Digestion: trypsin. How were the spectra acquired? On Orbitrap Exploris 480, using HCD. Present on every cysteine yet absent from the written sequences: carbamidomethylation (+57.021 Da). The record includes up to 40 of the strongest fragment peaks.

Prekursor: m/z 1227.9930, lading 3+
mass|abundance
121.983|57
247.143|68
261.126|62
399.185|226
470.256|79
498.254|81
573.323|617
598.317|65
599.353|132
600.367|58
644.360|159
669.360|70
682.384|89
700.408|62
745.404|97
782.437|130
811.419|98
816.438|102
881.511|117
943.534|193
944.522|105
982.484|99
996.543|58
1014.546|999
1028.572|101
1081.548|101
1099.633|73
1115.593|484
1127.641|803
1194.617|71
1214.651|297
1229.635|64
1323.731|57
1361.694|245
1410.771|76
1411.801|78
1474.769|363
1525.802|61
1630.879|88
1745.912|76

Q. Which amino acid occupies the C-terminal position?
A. Lysine (K)

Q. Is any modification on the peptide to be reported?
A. Yes. To report: oxidation on M25.

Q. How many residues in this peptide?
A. Residue count: 37.

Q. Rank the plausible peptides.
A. FVVGPVTSGVAIPVSDVLAENGVLM[+15.9949]VTPTATAPDLTK [almost certain, 99%]

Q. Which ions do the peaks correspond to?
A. b2+ 247.143 | LM[+15.9949] internal 261.126 | PVSD internal 399.185 | PVSDV internal 498.254 | y5+ 573.323 | b6+ 599.353 | y6+ 644.360 | b7-H2O+ 682.384 | b7+ 700.408 | y7+ 745.404 | y8+ 816.438 | b10+ 943.534 | b11-H2O+ 996.543 | b11+ 1014.546 | y11+ 1115.593 | b12+ 1127.641 | y12+ 1214.651 | y24++ 1229.635 | y13+ 1361.694 | b15+ 1410.771 | y14+ 1474.769 | b16+ 1525.802 | y16+ 1630.879

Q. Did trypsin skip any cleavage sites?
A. No site was missed.

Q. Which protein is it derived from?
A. Leu/Ile/Val-binding protein BraC3 (braC3, Q1MDE9, Rhizobium johnstonii), residues 93 to 129 (not unique: other genes encoding it, 16).